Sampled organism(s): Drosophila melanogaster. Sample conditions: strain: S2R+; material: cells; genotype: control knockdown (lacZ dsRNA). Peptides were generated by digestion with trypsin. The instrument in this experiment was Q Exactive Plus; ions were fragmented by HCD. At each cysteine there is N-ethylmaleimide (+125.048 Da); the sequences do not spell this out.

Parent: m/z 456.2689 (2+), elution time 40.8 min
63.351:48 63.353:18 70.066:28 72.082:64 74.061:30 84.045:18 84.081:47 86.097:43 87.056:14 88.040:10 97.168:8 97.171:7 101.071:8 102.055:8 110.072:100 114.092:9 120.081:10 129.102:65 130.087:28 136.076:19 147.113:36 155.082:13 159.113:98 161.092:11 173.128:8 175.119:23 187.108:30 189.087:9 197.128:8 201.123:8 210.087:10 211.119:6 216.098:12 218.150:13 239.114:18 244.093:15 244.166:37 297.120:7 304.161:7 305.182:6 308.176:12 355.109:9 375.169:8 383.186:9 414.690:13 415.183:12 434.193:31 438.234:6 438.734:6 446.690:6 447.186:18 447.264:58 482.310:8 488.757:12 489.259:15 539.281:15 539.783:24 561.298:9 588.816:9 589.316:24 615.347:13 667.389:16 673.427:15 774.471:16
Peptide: HTLALASAK
Conf.: 99%
Chemical formula: C40H70N12O12; Calculated mass: 910.5236 Da; Bonds covered: 5 of 8; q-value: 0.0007; Observed mass: 910.523 Da
Interpreted peaks:
y1+ 147.113
y2+ 218.150
y3+ 305.182
y7+ 673.427
y8+ 774.471
b2+ 239.114
y1-H2O+ 129.102
y1-NH3+ 130.087
y2-NH3+ 201.123
a2+ 211.119
precursor-H2O++ 447.264
immonium T 74.061
immonium K-NH3 84.081
immonium L/I 86.097
immonium H 110.072